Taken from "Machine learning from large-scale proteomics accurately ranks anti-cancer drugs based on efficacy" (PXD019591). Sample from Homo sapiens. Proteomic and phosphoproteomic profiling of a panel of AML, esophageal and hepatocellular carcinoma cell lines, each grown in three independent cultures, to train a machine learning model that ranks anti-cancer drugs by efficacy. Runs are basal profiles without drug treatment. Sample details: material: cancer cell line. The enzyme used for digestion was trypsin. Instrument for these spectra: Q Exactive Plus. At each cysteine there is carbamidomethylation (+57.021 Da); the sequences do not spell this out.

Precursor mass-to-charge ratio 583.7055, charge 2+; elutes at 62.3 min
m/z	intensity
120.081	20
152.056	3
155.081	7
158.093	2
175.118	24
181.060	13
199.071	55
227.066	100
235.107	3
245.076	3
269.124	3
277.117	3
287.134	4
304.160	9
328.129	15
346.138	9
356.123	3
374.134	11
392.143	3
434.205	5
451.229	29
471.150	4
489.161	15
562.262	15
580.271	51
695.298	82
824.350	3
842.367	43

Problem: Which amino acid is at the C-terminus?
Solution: R (arginine).

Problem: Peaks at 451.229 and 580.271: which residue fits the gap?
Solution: The residue mass of glutamate (E) is 129.043, which matches the gap of 129.042.

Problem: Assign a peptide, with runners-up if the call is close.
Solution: (ac)-S(ph)DFDEFER (prob. 0.99)

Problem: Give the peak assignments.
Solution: 120.08 (immonium F); 158.09 (y1-NH3); 175.12 (y1); 227.07 (b2-H3PO4); 245.08 (DE internal); 277.12 (EF internal); 287.13 (y2-NH3); 304.16 (y2); 374.13 (b3-H3PO4); 392.14 (FDE internal); 434.21 (y3-NH3); 451.23 (y3); 489.16 (b4-H3PO4); 562.26 (y4-H2O); 580.27 (y4); 695.30 (y5); 824.35 (y6-H2O); 842.37 (y6)